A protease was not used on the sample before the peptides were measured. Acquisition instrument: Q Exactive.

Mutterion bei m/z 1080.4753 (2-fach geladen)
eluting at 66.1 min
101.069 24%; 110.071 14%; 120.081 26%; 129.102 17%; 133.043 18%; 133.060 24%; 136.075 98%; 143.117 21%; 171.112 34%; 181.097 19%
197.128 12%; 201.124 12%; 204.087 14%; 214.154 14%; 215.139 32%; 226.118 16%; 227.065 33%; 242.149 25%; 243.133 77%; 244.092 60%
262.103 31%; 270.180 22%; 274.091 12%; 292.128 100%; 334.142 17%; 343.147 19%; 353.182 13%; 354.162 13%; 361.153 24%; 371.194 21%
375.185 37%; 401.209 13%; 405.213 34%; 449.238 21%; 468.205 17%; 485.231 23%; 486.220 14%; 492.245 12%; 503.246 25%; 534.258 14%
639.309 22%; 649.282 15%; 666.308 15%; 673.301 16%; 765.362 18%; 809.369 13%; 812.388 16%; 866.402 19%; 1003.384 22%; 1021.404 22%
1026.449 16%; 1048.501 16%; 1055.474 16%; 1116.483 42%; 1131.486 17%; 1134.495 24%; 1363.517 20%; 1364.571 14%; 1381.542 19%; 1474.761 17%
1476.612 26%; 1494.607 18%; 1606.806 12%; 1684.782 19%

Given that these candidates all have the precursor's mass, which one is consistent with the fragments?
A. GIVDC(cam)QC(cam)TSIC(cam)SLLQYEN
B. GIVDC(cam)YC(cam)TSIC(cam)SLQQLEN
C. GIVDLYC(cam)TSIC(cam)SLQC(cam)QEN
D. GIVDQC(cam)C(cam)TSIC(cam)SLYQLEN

D fits best. Matched b and y ions: 10 for A, 6 for B, 4 for C and 12 for D.

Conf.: 0.99
Peak labels: immonium C(cam) (133.043); y1 (133.060); immonium Y (136.075); a2 (143.117); b2 (171.112); int SI (201.124); int QL-CO (214.154); int LE-CO (215.139); int QL (242.149); int LE (243.133); y2-H2O (244.092); y2 (262.103); b3 (270.180); int YQ (292.128); int QLE-H2O (353.182); int SIC(cam) (361.153); int QLE (371.194); y3 (375.185); int LYQ (405.213); y4-H2O (485.231); y4-NH3 (486.220); int SLYQ (492.245); y4 (503.246); int YQLE (534.258); y5-NH3 (649.282); y5 (666.308); b6 (673.301); b9-H2O (1003.384); b9 (1021.404); y8 (1026.449); b10-H2O (1116.483); b10 (1134.495); b12-H2O (1363.517); b12 (1381.542); b13-H2O (1476.612)